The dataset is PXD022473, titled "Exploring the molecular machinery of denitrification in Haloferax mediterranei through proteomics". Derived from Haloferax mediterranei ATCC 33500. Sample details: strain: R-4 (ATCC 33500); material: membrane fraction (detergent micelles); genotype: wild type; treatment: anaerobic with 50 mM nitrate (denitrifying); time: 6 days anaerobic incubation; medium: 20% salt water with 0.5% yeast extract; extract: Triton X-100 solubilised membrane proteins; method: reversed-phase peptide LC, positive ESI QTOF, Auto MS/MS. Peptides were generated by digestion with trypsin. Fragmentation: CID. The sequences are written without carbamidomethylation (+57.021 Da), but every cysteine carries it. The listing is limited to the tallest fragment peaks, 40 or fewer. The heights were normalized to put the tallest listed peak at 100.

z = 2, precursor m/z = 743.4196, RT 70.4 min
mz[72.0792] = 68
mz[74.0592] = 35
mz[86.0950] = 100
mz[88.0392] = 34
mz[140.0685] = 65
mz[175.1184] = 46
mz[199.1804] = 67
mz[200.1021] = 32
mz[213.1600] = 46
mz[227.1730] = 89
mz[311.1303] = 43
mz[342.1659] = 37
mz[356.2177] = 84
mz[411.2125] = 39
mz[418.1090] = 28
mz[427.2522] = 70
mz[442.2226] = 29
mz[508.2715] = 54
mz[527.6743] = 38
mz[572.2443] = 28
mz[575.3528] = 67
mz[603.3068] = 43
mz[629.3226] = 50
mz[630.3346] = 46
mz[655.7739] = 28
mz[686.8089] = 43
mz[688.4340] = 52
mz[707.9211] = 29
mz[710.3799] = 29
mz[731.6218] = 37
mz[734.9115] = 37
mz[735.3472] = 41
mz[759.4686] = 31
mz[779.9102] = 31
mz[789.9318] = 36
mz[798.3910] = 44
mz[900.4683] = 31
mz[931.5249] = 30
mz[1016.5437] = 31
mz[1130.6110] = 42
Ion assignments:
ion	m/z
y1+	175.1184
y5+	575.3528
y6+	688.4340
y7+	759.4686
y9+	931.5249
y11+	1130.6110
y12++	630.3346
b2+	227.1730
b3+	356.2177
b4+	427.2522
b8+	798.3910
a2+	199.1804
prec-NH3++	734.9115
int. AQ	200.1021
int. VL	213.1600
imm V	72.0792
imm T	74.0592
imm L/I	86.0950
imm D	88.0392
Plausible peptides: {"ILEAQGDAISTVLR": "99%"}
Mods: none
Elemental formula: C64H112N18O22
Theoretical neutral mass: 1484.8199 Da
Precursor mass error: +3.2 ppm
Explained intensity: 56%
Bonds covered: 8 of 13
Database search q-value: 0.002
Source protein: Phosphoesterase (hflC, I3R2N0)
Protein's organism: Haloferax mediterranei
Observed mass: 1484.825 Da